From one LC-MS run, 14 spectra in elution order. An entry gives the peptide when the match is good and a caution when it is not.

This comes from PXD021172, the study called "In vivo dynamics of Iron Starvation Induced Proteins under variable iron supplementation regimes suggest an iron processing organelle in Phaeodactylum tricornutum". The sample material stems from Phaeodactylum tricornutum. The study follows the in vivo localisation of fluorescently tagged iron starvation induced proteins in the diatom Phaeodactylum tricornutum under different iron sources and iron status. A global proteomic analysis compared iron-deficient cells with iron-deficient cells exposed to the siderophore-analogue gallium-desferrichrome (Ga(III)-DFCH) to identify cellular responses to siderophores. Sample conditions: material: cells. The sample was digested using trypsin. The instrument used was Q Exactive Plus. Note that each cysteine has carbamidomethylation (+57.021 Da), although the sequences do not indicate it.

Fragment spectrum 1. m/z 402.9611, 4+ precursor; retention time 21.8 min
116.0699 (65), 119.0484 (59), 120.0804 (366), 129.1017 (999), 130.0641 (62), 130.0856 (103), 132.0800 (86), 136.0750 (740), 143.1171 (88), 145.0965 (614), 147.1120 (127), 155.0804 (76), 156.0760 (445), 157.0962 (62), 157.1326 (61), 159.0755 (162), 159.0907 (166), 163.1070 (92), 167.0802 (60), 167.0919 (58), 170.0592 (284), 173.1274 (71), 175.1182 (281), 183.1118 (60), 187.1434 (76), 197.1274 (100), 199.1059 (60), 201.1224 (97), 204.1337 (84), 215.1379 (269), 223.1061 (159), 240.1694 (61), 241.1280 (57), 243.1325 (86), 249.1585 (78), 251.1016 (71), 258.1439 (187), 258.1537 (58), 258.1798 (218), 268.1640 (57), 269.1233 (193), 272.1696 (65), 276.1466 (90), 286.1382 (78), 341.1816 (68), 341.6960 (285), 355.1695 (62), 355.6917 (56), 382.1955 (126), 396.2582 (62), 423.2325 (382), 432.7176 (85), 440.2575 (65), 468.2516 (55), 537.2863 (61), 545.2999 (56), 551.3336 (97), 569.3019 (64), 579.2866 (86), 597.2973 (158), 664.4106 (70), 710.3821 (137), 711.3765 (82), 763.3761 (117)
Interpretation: unknown
Measured neutral mass: 1607.815 Da

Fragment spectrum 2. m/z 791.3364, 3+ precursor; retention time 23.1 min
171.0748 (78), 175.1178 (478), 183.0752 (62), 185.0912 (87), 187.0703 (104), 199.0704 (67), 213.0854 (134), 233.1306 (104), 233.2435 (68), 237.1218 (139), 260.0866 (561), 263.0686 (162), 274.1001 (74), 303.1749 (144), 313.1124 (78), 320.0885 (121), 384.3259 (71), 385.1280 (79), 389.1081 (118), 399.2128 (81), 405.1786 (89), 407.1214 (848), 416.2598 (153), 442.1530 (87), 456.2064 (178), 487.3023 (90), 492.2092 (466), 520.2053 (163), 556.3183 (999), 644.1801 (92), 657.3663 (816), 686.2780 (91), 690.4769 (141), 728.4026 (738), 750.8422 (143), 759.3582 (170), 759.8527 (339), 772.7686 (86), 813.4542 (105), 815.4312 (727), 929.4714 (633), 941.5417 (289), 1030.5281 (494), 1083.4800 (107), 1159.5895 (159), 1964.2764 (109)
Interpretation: no reliable match
Measured neutral mass: 2370.987 Da

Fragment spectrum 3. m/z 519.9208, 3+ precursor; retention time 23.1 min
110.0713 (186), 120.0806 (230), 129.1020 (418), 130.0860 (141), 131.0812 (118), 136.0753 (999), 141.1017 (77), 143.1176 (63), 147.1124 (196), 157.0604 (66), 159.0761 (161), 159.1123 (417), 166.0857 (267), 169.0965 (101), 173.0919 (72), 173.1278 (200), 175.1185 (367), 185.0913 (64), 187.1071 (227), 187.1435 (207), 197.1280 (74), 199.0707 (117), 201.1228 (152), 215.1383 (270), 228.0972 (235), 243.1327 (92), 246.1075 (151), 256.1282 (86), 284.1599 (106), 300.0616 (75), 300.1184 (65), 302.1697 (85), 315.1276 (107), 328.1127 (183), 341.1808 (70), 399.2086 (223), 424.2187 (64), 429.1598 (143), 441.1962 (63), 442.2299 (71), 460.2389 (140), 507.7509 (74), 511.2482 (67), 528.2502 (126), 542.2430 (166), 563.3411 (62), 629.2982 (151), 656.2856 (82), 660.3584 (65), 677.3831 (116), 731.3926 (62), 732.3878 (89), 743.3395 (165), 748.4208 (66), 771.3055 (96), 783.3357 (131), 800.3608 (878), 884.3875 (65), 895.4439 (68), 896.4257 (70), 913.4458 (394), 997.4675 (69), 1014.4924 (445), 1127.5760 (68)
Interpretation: IEEFGSYSGKPSEK - moderate, 80%
Measured neutral mass: 1556.741 Da
Annotation:
120.0806  immonium F
129.1020  y1-H2O+
130.0860  y1-NH3+
136.0753  immonium Y
147.1124  y1+
173.0919  y3-H2O++
215.1383  a2+
243.1327  b2+
442.2299  y4-H2O+
460.2389  y4+
511.2482  y10-H2O++
732.3878  y7+
895.4439  y8+

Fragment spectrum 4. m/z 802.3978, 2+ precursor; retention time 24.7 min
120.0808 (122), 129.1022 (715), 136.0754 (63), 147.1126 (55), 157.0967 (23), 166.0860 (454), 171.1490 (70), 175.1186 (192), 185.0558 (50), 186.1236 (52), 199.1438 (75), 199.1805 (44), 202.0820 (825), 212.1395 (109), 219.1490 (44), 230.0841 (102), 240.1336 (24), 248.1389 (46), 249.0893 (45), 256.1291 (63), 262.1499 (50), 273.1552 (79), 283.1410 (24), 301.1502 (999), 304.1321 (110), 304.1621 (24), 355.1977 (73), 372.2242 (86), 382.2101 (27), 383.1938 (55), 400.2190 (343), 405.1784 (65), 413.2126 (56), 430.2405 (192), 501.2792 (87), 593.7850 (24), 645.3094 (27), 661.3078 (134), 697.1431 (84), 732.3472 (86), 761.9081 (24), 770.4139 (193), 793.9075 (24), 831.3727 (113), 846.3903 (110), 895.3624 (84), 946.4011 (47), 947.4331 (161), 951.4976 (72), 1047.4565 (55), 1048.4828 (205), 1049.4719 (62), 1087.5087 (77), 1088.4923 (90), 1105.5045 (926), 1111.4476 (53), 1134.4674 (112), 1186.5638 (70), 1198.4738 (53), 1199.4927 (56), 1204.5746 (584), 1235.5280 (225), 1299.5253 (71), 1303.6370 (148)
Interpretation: unknown
Measured neutral mass: 1602.781 Da

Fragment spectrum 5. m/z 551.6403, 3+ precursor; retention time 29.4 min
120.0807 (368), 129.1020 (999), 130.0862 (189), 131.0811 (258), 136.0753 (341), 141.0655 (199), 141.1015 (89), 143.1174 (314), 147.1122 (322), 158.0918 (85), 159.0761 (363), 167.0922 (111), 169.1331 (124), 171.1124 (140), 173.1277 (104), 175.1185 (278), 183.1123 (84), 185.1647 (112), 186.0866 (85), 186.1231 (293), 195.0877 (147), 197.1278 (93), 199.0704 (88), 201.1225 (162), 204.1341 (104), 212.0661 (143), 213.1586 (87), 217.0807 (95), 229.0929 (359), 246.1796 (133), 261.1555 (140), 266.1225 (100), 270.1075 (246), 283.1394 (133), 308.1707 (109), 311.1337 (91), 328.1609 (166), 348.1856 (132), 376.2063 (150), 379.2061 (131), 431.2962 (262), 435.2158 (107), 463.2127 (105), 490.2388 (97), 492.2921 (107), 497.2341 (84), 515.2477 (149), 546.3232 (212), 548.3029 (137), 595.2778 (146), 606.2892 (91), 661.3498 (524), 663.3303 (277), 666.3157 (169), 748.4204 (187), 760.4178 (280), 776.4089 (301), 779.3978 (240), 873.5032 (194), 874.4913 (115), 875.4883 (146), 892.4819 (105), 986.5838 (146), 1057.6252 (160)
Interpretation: no reliable match
Measured neutral mass: 1651.899 Da

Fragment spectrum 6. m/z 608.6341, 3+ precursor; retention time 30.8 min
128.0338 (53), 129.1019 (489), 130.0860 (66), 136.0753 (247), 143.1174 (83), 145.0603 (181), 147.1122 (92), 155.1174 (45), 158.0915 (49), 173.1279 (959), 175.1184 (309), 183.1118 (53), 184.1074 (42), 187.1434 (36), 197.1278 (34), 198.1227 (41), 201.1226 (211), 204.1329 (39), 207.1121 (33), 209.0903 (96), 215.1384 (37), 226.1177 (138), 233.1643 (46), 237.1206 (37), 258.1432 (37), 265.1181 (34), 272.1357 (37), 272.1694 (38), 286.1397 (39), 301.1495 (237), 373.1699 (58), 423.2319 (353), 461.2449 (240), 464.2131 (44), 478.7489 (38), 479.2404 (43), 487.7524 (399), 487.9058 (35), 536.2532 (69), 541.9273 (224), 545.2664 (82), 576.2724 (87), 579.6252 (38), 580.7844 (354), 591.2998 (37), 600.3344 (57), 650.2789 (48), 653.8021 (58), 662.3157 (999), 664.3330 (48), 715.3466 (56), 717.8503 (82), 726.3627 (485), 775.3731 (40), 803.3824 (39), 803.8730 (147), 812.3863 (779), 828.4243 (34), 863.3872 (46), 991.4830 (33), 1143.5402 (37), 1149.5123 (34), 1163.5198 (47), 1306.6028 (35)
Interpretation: no reliable match
Measured neutral mass: 1822.880 Da

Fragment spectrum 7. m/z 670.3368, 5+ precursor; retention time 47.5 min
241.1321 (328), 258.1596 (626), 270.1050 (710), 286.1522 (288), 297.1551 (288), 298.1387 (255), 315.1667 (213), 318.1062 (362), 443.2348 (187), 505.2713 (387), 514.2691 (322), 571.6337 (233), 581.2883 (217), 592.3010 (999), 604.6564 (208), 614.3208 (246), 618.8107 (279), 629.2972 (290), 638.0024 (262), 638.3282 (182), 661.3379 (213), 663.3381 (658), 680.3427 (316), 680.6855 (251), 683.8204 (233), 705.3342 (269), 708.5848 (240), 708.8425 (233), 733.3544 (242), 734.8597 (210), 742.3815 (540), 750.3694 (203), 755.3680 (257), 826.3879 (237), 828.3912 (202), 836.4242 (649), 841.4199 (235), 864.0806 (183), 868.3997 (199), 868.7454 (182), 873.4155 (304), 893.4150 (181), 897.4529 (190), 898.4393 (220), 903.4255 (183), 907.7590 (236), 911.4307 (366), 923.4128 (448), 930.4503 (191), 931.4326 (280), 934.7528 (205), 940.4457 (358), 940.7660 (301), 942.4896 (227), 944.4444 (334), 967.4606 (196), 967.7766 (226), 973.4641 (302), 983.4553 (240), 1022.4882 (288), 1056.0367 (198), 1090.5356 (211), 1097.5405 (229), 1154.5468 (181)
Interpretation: none found
Measured neutral mass: 3346.648 Da

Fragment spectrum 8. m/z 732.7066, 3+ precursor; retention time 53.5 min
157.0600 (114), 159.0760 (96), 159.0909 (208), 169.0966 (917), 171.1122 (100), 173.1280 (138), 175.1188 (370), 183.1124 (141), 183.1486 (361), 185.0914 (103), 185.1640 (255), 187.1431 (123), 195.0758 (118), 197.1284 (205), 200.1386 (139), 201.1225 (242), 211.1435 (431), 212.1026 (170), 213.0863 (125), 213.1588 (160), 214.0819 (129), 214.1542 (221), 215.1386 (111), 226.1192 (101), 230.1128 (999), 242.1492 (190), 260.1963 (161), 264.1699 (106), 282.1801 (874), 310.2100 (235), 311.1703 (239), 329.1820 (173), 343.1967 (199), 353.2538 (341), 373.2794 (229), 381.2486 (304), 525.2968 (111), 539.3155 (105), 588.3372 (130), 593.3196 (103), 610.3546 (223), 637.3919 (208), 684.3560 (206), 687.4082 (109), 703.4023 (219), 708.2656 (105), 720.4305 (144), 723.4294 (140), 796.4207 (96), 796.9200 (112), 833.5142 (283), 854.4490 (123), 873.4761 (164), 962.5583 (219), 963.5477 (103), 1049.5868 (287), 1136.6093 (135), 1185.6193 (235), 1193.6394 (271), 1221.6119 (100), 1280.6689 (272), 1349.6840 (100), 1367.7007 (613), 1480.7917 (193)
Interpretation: not identified
Measured neutral mass: 2195.098 Da

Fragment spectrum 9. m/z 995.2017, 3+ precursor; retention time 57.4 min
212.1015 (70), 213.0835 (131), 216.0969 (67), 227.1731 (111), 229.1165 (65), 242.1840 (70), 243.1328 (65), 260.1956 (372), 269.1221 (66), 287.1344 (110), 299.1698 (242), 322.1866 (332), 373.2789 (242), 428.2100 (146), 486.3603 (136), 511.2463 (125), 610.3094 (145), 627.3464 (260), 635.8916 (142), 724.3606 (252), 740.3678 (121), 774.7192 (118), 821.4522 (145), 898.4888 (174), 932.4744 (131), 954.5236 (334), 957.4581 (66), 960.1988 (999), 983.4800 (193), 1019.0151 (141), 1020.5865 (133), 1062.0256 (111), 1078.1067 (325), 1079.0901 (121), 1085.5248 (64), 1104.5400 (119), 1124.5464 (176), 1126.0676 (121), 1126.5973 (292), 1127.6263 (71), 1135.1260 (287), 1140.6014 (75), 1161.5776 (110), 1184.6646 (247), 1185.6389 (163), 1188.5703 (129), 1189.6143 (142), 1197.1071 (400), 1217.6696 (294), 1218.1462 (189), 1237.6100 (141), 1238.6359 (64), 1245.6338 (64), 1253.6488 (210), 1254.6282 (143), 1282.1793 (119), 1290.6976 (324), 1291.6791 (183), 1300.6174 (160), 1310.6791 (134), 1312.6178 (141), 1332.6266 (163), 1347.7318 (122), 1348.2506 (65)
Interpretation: unidentified
Measured neutral mass: 2982.583 Da

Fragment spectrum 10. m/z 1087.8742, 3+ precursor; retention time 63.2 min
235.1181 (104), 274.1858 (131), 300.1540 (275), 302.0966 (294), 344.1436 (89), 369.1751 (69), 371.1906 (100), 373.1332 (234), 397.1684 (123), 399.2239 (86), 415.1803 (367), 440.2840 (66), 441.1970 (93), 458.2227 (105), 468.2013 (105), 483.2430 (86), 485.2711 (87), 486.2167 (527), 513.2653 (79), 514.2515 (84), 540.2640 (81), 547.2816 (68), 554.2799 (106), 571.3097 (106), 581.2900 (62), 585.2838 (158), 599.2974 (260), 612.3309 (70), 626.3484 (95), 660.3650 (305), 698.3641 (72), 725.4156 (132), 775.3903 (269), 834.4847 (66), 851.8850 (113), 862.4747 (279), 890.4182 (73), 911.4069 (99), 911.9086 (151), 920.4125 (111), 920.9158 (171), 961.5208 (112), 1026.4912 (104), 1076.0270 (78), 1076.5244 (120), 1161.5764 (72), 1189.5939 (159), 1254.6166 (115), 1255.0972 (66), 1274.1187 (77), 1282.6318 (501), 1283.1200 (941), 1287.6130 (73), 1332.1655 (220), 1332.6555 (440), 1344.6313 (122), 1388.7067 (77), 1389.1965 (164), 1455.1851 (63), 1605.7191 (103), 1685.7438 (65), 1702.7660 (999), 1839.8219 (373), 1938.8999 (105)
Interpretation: not identified
Measured neutral mass: 3260.601 Da

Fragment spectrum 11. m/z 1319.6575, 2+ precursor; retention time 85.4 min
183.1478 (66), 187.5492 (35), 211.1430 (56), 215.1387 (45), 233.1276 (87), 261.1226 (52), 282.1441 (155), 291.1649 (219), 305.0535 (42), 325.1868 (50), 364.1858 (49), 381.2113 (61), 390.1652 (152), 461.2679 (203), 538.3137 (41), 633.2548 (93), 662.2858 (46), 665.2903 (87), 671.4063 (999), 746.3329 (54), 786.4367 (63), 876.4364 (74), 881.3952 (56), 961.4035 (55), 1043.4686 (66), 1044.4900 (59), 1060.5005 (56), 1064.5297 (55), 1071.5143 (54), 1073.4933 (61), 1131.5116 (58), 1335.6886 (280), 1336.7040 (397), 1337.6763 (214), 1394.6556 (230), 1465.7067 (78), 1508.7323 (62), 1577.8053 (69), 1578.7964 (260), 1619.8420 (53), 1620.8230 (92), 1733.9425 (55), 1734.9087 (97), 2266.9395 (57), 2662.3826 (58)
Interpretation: none found
Measured neutral mass: 2637.300 Da

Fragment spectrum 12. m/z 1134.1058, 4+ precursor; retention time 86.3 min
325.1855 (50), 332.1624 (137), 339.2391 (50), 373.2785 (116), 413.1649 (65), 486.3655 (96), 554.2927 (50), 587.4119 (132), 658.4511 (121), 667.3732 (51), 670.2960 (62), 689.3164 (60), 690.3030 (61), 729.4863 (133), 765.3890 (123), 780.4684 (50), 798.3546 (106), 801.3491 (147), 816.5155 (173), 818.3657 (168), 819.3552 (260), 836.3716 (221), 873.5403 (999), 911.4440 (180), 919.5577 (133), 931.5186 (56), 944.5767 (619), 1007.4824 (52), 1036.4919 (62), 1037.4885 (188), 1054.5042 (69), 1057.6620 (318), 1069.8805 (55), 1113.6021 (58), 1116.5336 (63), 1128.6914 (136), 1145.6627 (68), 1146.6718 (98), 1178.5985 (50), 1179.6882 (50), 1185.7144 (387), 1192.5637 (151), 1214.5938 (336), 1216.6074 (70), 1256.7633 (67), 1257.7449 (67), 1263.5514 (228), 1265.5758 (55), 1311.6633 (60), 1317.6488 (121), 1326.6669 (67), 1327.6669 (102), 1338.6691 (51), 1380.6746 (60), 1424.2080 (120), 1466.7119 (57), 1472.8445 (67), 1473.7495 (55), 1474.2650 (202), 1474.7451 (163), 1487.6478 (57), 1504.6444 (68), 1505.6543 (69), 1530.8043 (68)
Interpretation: unknown
Measured neutral mass: 4532.394 Da

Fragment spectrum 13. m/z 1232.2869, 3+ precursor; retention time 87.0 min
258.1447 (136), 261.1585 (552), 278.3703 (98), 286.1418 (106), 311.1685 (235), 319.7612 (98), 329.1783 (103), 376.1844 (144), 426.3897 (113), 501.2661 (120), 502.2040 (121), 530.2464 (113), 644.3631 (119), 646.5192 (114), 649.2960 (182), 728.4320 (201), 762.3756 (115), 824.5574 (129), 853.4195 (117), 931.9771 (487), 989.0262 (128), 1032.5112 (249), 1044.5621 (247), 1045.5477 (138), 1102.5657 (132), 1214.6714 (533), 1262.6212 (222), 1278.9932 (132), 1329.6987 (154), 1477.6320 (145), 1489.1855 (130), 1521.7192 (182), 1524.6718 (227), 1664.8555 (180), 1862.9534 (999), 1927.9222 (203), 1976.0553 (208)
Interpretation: unknown
Measured neutral mass: 3693.839 Da

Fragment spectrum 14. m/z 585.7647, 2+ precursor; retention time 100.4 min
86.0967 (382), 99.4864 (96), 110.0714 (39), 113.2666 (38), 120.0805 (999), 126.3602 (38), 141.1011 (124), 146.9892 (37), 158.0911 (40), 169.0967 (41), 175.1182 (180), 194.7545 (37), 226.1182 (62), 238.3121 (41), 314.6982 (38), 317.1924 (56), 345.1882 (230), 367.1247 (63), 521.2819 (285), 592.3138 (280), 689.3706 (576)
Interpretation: unassigned
Measured neutral mass: 1169.515 Da